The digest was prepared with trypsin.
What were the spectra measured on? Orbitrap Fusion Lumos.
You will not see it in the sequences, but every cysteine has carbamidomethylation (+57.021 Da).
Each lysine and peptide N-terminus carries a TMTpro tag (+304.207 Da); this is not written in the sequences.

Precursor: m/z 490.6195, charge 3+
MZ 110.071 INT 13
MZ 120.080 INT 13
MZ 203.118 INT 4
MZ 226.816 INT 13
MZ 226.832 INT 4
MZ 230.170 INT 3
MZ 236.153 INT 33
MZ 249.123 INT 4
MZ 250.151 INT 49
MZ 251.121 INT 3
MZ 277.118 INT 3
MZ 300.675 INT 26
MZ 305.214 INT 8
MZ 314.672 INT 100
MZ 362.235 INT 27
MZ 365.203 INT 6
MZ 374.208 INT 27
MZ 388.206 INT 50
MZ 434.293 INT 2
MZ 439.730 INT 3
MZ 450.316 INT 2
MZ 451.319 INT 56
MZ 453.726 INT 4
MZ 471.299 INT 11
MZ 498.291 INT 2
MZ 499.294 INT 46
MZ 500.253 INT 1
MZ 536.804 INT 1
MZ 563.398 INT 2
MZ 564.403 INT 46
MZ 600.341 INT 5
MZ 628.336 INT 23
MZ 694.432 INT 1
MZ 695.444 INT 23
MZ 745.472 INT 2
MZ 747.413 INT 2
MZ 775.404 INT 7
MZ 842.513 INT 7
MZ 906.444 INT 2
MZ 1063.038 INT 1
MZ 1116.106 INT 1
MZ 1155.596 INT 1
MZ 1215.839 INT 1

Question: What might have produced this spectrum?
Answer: GHEFMLK [99%]

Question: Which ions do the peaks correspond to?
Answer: y1 = 451.32; y2 = 564.40; y3 = 695.44; y4 = 842.51; b1 = 362.24; b2 = 499.29; b2++ = 250.15; b3 = 628.34; b3++ = 314.67; b4 = 775.40; b4++ = 388.21; b5 = 906.44; b5++ = 453.73; y1-NH3 = 434.29; a2 = 471.30; a3 = 600.34; a4 = 747.41; int EF-CO = 249.12; int EF = 277.12; Imm-H = 110.07; Imm-F = 120.08; whole tag = 305.21

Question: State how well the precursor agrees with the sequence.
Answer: Error in ppm: +0.6 (calculated m/z 490.6192).